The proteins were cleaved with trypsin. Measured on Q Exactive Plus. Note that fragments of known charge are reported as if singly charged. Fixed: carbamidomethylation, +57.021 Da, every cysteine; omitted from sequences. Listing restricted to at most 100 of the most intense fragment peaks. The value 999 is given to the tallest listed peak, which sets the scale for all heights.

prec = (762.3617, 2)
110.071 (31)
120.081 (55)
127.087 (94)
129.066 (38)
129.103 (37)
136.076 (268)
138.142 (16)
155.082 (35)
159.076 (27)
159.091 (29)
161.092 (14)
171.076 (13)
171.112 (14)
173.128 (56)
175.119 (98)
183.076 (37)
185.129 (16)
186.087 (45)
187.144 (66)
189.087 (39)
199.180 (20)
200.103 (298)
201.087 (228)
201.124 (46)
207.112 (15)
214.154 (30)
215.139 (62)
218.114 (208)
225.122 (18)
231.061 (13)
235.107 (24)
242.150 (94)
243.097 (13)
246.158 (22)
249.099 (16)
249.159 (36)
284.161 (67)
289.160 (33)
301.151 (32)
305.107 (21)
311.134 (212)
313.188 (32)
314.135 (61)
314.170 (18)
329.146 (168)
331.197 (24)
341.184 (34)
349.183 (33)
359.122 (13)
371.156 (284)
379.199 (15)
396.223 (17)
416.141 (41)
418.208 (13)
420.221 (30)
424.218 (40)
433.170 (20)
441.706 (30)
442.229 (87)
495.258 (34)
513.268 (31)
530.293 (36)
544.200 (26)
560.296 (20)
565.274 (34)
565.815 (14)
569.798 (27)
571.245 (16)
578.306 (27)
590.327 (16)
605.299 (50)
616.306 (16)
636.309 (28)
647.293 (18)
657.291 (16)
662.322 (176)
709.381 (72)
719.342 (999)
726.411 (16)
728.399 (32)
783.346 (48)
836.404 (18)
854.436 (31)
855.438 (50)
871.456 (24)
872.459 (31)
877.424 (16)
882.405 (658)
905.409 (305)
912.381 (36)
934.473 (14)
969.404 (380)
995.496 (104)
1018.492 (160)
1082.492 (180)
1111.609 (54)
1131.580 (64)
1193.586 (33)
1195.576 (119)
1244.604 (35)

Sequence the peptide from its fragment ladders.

Precursor: m/z 762.3617; charge: 2+; neutral mass: 1522.709 Da.

y ions read from the C-terminal end; the starting point is water plus a proton (19.018):
y1 175.119: +156.101 = R
y ion 289.160: +114.041 = maybe N, or G + G
y ion 418.208: +129.048 = E
y ion 565.274: +147.066 = F
y ion 636.309: +71.035 = A
y ion 783.346: +147.037 = M(+15.99)
y ion 912.381: +129.035 = E
y ion 969.404: +57.023 = G
y ion 1082.492: +113.088 = L/I
y ion 1195.576: +113.084 = L/I
From the end of the y ladder to the whole peptide (MH+): 328.14 = a gap, left open

With a proton (1.007) as the starting point, the b ladder from the N-terminus reads:
b2 201.087: +200.080 = maybe A + E; order not shown
b3 329.146: +128.059 = Q
b4 442.229: +113.083 = L/I

So far the sequence reads {200.080}QLLGEM(+15.99)AFE{114.041}R, with masses in place of the unread parts. Read L as L or I.

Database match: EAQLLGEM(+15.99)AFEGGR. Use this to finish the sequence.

200.080 Da is EA, whose residues add up to 200.080.
114.041 Da is GG, whose residues add up to 114.043.
The whole peptide comes to 1522.709 Da, against 1522.709 measured.

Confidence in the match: high
Annotation: 719.342 [y7-CH4SO] | 969.404 [y9] | 905.409 [y9-CH4SO] | 201.087 [b2] | 311.134 [b3-H2O] | 1082.492 [y10] | 662.322 [y12^2+] | 329.146 [b3] | 1018.492 [y10-CH4SO] | 1195.576 [y11] | 175.119 [y1] | 442.229 [b4] | 1131.580 [y11-CH4SO] | 120.081 [imm. F] | 783.346 [y7] | 424.218 [b4-H2O] | 183.076 [b2-H2O] | 912.381 [y8] | 565.274 [y5] | 289.160 [y3] | 301.151 [a3] | 313.188 [internal-AQL] | 636.309 [y6] | 418.208 [y4]